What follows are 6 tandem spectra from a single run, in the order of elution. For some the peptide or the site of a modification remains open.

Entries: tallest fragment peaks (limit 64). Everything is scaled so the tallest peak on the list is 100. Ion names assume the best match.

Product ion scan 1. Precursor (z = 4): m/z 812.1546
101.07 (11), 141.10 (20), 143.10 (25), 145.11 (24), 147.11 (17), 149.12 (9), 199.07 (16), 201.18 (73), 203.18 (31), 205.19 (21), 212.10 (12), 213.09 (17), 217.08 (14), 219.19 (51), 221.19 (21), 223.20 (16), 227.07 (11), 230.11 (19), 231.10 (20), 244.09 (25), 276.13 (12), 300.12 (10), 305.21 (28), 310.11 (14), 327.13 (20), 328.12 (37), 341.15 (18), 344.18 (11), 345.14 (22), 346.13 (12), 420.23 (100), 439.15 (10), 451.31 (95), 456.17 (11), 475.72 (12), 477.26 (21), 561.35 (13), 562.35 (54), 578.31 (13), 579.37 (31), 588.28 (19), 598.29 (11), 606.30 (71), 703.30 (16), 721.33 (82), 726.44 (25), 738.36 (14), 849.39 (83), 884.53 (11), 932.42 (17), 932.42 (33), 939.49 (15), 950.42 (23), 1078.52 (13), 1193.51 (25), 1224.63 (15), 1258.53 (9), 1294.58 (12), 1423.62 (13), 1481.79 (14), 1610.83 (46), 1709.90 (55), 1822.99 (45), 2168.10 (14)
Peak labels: imm(Q) (101.07); int DT-H2O (199.07); int QT-H2O (212.10); int DT (217.08); int QT (230.11); int DQ (244.09); int FQ (276.13); int TEL (344.18); b(1) (420.23); y(1) (451.31); b(2) (477.26); y(2)-NH3 (562.35); a(3) (578.31); y(2) (579.37); b(3)-H2O (588.28); b(3) (606.30); b(4) (721.33); y(3) (726.44); b(5) (849.39); y(5) (884.53); b(6)-H2O (932.42); b(6) (950.42); b(8) (1193.51); y(9) (1224.63); b(9) (1294.58); b(10) (1423.62); y(11) (1481.79); y(12) (1610.83); y(13) (1709.90); y(14) (1822.99); y(17) (2168.10)
Best match: (itraq8)-DGEDQTQDTELVETRPAGDGTFQK(itraq8), probability 99%

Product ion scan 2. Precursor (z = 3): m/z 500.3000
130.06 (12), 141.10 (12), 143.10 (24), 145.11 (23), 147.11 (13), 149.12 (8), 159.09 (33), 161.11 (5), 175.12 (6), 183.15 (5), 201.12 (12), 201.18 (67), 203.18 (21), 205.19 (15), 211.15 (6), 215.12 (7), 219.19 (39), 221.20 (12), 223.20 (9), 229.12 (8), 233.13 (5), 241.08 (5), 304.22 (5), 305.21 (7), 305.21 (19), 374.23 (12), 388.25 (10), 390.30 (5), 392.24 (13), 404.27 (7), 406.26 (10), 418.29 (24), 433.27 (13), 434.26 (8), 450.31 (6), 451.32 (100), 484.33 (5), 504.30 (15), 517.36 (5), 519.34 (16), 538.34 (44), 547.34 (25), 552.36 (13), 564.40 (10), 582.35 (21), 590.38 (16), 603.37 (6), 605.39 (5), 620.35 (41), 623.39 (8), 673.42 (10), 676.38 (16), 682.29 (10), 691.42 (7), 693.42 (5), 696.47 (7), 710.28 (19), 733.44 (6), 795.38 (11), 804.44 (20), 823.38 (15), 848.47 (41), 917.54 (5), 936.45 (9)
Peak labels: intact tag (305.21); a(1) (390.30); b(1) (418.29); y(1) (451.32); a(2) (519.34); b(2) (547.34); y(2) (582.35); b(3) (676.38); b(4) (804.44)
Best match: (itraq8)-LEEQLMK(itraq8), probability 80% or (itraq8)-SLDLDISK(itraq8), probability 15%

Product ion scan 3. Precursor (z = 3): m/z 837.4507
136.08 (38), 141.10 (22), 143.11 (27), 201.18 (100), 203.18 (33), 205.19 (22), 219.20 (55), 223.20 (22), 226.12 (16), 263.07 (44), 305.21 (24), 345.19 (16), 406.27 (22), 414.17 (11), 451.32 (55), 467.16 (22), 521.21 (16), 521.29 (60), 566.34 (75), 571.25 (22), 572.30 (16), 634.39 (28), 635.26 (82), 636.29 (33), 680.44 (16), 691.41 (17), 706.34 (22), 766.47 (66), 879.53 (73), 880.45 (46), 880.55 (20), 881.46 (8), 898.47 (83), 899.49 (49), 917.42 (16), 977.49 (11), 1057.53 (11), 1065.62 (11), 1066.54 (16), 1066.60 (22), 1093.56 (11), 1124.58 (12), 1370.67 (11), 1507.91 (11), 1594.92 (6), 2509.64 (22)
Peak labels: int PAG (226.12); intact tag (305.21); y(1) (451.32); int GFM(ox)D (467.16); b(2) (521.29); y(2) (566.34); y(4) (766.47); y(5) (879.53); b(5) (898.47)
Best match: (itraq8)-TDITYPAGFM(ox)DVISIDK(itraq8), probability 90%

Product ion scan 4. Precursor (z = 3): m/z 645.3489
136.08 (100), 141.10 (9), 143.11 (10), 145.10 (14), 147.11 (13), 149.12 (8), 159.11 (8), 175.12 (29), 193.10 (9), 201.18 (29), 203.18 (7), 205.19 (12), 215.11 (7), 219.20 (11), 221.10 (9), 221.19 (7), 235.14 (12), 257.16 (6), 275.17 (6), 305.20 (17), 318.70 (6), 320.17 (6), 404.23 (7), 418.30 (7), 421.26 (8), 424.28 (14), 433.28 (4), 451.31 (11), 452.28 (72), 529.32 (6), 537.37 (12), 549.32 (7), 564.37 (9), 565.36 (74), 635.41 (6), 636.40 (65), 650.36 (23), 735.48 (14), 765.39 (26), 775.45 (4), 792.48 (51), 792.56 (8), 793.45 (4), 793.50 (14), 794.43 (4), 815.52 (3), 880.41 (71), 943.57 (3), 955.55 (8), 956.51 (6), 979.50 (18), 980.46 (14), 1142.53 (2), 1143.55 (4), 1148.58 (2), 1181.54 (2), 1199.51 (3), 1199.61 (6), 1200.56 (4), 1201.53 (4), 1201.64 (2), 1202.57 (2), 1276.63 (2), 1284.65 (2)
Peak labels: imm(Y) (136.08); y(1) (175.12); y(2)-NH3 (257.16); y(3)-NH3 (404.23); y(3) (421.26); a(1) (424.28); b(1) (452.28); a(2) (537.37); y(4) (549.32); b(2) (565.36); b(3) (636.40); y(5) (650.36); b(4) (735.48); y(6) (765.39); b(5) (792.48); y(7) (880.41); b(6) (955.55); y(8) (979.50); y(9) (1142.53); y(10)-H2O (1181.54)
Best match: (itraq8)-FIAVGYVDDTQFVR, probability 99%

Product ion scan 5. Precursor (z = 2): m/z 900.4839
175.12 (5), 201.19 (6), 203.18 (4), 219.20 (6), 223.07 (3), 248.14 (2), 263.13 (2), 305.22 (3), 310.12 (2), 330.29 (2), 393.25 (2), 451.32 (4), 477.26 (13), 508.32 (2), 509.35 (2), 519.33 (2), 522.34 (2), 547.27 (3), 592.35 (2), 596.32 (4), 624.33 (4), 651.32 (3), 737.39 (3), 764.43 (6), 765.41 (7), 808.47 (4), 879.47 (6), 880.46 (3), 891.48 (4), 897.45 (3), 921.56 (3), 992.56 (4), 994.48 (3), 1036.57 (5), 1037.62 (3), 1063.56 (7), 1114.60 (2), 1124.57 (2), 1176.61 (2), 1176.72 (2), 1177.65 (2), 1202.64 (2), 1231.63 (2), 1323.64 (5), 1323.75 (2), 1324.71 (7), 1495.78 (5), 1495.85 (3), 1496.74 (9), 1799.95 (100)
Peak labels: y(1) (175.12); intact tag (305.22); b(2) (477.26); b(3) (624.33); y(6) (651.32); parent-H2O 2+ (891.48); b(7) (1036.57); y(10) (1063.56)
Best match: (itraq8)-GDFLALDLGGTNFR, probability 90%

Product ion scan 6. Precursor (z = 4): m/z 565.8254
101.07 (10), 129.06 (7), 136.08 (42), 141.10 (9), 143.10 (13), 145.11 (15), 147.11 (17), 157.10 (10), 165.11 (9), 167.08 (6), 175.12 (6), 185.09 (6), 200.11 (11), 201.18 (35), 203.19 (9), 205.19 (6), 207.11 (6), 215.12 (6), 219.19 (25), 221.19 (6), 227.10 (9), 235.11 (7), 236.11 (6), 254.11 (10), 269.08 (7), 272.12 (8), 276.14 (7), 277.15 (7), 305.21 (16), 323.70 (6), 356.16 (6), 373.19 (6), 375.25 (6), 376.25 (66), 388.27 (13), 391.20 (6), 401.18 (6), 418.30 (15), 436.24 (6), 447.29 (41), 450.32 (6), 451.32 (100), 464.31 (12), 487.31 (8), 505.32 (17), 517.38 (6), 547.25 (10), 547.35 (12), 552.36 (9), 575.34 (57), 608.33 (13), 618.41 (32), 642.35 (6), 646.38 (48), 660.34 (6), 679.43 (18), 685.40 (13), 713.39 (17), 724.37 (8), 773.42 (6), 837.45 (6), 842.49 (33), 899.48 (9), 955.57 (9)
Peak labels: imm(Y) (136.08); int PS-CO (157.10); int PS (185.09); int FQ (276.14); intact tag (305.21); b(1) (376.25); b(2) (447.29); y(1) (451.32); int PSSFQ (547.25); a(3) (547.35); b(3) (575.34); b(4) (646.38); y(3) (679.43); y(4) (842.49); b(7)-H2O (899.48); y(5) (955.57)
Best match: (itraq8)-AAQAPSSFQLLYDLK(itraq8), probability 99%

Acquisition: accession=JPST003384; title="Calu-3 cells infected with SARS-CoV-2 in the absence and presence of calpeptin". The sample derives from Homo sapiens. Experimental condition: strain: Calu-3; material: cells. Protein cleavage by trypsin. Tandem mass spectra were obtained on TripleTOF 5600.